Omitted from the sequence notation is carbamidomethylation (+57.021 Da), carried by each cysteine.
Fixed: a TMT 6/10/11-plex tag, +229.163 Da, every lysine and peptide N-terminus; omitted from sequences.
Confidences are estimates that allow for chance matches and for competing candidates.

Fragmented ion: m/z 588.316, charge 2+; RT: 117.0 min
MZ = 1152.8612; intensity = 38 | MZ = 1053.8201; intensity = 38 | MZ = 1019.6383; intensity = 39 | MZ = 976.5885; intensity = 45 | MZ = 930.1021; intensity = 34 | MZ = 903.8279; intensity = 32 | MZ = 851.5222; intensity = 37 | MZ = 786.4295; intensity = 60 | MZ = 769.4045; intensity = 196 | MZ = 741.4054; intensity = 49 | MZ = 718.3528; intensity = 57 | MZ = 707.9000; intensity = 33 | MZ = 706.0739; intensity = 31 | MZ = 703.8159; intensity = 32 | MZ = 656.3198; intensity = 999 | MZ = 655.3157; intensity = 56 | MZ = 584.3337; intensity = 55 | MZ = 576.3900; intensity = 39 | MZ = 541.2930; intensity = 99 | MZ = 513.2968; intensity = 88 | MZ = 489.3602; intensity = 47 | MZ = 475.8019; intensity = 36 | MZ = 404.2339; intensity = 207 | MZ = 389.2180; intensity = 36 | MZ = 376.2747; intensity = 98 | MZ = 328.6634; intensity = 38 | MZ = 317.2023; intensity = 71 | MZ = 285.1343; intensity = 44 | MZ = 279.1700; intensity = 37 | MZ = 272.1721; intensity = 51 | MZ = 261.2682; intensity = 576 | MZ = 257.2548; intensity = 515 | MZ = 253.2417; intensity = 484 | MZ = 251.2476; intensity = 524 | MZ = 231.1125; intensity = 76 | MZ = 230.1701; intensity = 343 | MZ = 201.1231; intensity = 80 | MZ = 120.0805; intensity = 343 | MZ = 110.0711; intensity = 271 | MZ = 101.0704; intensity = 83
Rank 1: SSHDLQFL (confident, 98%)
Modified residues: only the fixed ones
Monoisotopic mass: 1174.6185 Da
Explained intensity: 48%
Precursor neutral mass: 1174.617 Da
Fragment ions: 101.0704 is immonium Q; 110.0711 is immonium H; 120.0805 is immonium F; 230.1701 is tag ion; 279.1700 is y2; 317.2023 is b1; 328.6634 is b4^2+; 389.2180 is y3-18; 404.2339 is b2; 513.2968 is a3; 541.2930 is b3; 656.3198 is b4; 741.4054 is a5; 769.4045 is b5

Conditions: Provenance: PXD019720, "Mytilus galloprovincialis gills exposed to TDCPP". The sample was obtained from Mytilus galloprovincialis. Sample conditions: run type: fraction series; material: gills; mixed conditions: control, solvent control (acetone) and TDCPP 10 µg/L at 7 and 28 days; extract: high pH reversed-phase peptide fraction; fraction: fraction 6. Proteolysis was carried out with trypsin. MS instrument: LTQ Orbitrap Elite.